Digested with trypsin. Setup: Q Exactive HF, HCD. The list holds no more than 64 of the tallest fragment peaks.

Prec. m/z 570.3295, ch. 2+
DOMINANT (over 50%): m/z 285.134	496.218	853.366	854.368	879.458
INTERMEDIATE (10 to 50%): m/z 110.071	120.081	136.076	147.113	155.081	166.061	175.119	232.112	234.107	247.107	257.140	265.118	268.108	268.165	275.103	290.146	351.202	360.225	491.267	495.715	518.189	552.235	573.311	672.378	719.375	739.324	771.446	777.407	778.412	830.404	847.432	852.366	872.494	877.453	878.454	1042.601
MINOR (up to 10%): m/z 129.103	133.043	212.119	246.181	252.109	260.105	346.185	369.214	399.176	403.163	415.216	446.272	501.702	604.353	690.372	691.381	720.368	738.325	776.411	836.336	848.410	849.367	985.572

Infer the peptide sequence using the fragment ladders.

In neutral form, the 2+ precursor at m/z 570.3295 has a mass of 1138.644 Da.

In the y series, reading runs from the C-terminus and begins at water plus a proton (19.018):
y1 175.119: +156.101 = R
y3 346.185: +171.066 = a gap consistent with G + N
y5 573.311: +227.126 = a gap consistent with A + R, or L/I + N, or Q + V
y6 672.378: +99.067 = V
y7 771.446: +99.068 = V
y8 872.494: +101.048 = T
y9 985.572: +113.078 = L/I
y10 1042.601: +57.029 = G
Delta (MH+ - last y): 97.05 = P

From the N-terminus, the b series, with one proton (1.007) as its origin:
b2 155.081: +154.074 = a gap consistent with G + P
b3 268.165: +113.084 = L/I
b4 369.214: +101.049 = T

That gives PGLTVV[gap 227.126][gap 171.066]R; these steps do not settle the rest. Any L could be I.

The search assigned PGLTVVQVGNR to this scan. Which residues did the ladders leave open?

The gap of 227.126 is QV, calculated 227.127.
The gap of 171.066 is GN, calculated 171.064.
Peptide mass: 1138.646 Da (calculated).

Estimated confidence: secure, 99%
Peaks accounted for: 672.378 -> y_6 | 872.494 -> y_8 | 175.119 -> y_1 | 771.446 -> y_7 | 155.081 -> b_2 | 1042.601 -> y_10 | 573.311 -> y_5 | 268.165 -> b_3 | 351.202 -> b_4-H2O | 369.214 -> b_4 | 985.572 -> y_9 | 346.185 -> y_3